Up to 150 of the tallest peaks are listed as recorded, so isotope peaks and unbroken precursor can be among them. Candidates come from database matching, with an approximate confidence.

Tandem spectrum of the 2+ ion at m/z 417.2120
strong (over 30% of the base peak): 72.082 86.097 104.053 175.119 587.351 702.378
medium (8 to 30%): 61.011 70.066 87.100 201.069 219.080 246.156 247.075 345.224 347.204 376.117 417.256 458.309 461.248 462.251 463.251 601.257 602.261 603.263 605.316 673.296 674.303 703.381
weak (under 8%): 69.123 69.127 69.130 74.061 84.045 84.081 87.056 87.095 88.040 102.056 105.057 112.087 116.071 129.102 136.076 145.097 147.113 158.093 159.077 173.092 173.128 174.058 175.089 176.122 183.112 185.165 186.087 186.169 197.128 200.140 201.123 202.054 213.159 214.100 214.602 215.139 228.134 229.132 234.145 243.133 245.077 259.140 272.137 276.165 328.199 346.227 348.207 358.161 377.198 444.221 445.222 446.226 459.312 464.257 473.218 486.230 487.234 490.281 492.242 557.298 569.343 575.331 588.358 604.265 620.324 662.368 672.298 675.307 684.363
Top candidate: MDELVAR (very strong)
Chemical formula: C34H60N10O12S | Monoisotopic mass: 832.4113 Da | Precursor mass error: -2.2 ppm | Bond coverage: 6 of 6 | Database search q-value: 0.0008 | Stretches of unproven order: none
Matched peaks: 72.08 imm V; 84.05 imm E-H2O; 86.10 imm L/I; 87.10 imm L/I isotope; 88.04 imm D; 102.06 imm E; 104.05 imm M; 105.06 imm M isotope; 112.09 imm R-NH3; 158.09 y1-NH3; 175.12 y1; 176.12 y1 isotope; 185.17 internal LV-CO; 186.17 internal LV-CO isotope; 213.16 internal LV; 215.14 internal EL-CO; 219.08 a2; 229.13 y2-NH3; 243.13 internal EL; 245.08 internal DE; 246.16 y2; 247.08 b2; 328.20 y3-NH3; 345.22 y3; 346.23 y3 isotope; 358.16 internal DEL; 376.12 b3; 458.31 y4; 459.31 y4 isotope; 569.34 y5-H2O; 587.35 y5; 588.36 y5 isotope; 684.36 y6-H2O; 702.38 y6; 703.38 y6 isotope

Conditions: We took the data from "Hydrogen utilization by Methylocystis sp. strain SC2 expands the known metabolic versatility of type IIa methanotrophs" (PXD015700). Species of origin: Methylocystis hydrogenophila. Sample conditions: strain: SC2; material: cells. The enzyme used for digestion was trypsin. Note that the instrument was Q Exactive.